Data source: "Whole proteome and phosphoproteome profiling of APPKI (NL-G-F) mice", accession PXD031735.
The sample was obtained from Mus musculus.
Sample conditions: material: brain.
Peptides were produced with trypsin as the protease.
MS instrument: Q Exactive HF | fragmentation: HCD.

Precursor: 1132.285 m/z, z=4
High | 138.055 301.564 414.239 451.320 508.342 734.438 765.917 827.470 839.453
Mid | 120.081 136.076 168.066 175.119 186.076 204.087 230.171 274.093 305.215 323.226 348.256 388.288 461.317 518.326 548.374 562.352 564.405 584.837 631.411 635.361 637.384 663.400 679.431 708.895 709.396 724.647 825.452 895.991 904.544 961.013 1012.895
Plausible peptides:
#1 [TMTpro]-RPPGDVLETFNFLENADDS[Phospho]DEEENDM[Oxidation]IEGIPEGK[TMTpro] 90%
Molecular formula: C178[13C]14H296N43[15N]4O74PS
Cleavages seen: 13 of 33
From protein: Striatin-3 (Strn3, Q9ERG2)
Species: Mus musculus
Order not shown by the fragments: P2-D5, V6-E8, E14-E28, G29-I30
Fragment matches:
120.081 immonium F
305.215 tag ion
414.239 b5²⁺
451.320 y1
461.317 b1
508.342 y2
584.837 b8²⁺
635.361 b9²⁺
637.384 y3
708.895 b10²⁺
709.396 b10²⁺ 13C
734.438 y4
765.917 b11²⁺
827.470 b5
839.453 b12²⁺
895.991 b13²⁺
904.544 y6